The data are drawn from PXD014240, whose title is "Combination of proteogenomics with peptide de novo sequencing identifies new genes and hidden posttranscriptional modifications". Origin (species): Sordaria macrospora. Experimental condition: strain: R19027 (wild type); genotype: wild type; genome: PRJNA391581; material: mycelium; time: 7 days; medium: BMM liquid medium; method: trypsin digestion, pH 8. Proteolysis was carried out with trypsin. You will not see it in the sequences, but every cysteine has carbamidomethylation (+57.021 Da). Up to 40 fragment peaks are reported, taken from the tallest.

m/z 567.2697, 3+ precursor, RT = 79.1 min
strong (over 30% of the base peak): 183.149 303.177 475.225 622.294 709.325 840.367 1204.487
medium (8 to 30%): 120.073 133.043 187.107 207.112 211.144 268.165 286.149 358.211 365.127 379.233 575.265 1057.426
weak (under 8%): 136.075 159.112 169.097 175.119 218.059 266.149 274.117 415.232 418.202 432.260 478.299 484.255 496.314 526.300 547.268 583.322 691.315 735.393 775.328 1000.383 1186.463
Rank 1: VSVPIFGCMSFGDQR
Conf.: firm, 99%
Elemental formula: C74H114N20O22S2 | Calculated monoisotopic mass: 1698.7858 Da | Bonds covered: 10 of 14 | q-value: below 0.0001 | Order not shown by the fragments: V1-S2, V3-I5, G7-C8
Explained peaks: 303.177 is y2, 709.325 is y6, 475.225 is y4, 622.294 is y5, 1204.487 is y10, 183.149 is int(PI-28), 840.367 is y7, 211.144 is int(PI), 1057.426 is y9, 268.165 is b3-18, 133.043 is imm(C(cam)), 187.107 is b2, 358.211 is int(PIF), 365.127 is int(FGC), 575.265 is int(PIFGC), 286.149 is y2-17, 175.119 is y1, 218.059 is int(GC), 159.112 is a2, 169.097 is b2-18, 496.314 is b5, 415.232 is int(PIFG), 691.315 is y6-18, 478.299 is b5-18, 418.202 is y3